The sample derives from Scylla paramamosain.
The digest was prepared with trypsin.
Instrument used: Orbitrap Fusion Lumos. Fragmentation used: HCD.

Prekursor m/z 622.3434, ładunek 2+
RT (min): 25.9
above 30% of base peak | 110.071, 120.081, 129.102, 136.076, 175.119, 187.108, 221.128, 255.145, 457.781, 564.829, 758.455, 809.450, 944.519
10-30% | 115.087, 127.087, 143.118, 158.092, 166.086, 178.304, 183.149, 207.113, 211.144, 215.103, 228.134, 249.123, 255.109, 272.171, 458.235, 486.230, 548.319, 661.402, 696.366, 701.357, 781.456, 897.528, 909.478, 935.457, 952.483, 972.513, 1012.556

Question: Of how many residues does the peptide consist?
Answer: The peptide has 10 residues.

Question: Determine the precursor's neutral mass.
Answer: (m/z − 1.00728) × 2 = 1242.672 Da.

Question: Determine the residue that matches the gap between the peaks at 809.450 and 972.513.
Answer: Delta = 163.063; match: tyrosine (Y) (residue mass 163.063).

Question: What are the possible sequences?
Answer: DVDRPLLYPR
How sure: 99%

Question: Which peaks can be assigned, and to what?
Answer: 175.119 = y1, 272.171 = y2, 548.319 = y4, 661.402 = y5, 758.455 = y6, 457.781 = y7 2+, 564.829 = y9 2+, 215.103 = b2, 486.230 = b4, 696.366 = b6, 809.450 = b7, 972.513 = b8, 158.092 = y1-NH3, 255.145 = y2-NH3, 897.528 = y7-NH3, 1012.556 = y8-NH3, 187.108 = a2, 458.235 = a4, 781.456 = a7, 944.519 = a8, 183.149 = internal-PL-CO, 211.144 = internal-PL, 136.076 = imm. Y

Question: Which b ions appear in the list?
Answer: b2, b4, b6, b7 and b8.

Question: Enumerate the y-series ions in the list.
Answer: y1, y2, y4, y5, y6, y7 and y9.

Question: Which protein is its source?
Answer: Gelsolin-like domain-containing protein (O3P69_013724, A0AAW0SQ84), residues 676 to 685.